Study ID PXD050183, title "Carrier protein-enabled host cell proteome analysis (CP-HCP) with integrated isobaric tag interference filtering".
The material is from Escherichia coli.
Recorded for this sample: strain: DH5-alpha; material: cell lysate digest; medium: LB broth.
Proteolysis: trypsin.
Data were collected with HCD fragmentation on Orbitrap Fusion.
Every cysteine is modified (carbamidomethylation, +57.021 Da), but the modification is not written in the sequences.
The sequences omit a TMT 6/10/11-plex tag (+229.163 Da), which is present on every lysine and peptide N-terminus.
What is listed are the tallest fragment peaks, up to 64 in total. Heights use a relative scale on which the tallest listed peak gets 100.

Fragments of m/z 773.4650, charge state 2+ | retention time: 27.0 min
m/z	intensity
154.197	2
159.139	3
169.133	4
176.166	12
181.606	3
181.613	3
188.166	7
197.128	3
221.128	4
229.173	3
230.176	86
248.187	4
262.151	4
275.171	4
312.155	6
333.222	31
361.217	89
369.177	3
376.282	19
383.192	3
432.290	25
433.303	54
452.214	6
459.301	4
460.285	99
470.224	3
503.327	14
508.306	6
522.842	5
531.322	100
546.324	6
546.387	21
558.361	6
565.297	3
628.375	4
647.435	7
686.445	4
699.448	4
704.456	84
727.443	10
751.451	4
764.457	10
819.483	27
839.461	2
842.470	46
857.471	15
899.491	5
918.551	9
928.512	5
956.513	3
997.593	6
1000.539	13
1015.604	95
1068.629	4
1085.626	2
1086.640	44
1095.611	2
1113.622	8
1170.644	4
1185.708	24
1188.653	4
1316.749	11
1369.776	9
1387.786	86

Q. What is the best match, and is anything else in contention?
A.
#1 MVAPVDGTIGK: 0.99

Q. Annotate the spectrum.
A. 169.133 [internal PV-CO], 197.128 [internal PV], 312.155 [internal PVD], 333.222 [a1], 361.217 [b1], 369.177 [internal PVDG], 376.282 [y1], 383.192 [internal APVD], 432.290 [a2], 433.303 [y2], 460.285 [b2], 470.224 [internal PVDGT], 503.327 [a3], 508.306 [y8^2], 531.322 [b3], 546.387 [y3], 628.375 [b4], 647.435 [y4], 686.445 [y5-H2O], 699.448 [a5], 704.456 [y5], 727.443 [b5], 764.457 [p-H2O^2], 819.483 [y6], 842.470 [b6], 899.491 [b7], 918.551 [y7], 997.593 [y8-H2O], 1000.539 [b8], 1015.604 [y8], 1068.629 [y9-H2O], 1085.626 [a9], 1086.640 [y9], 1095.611 [b9-H2O], 1113.622 [b9], 1170.644 [b10], 1185.708 [y10]

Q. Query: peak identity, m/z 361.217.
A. The ion b1 gives the peak at m/z 361.217; it corresponds to the first residue (M), charge 1+.

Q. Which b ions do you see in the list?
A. b1, b2, b3, b4, b5, b6, b7, b8, b9 and b10.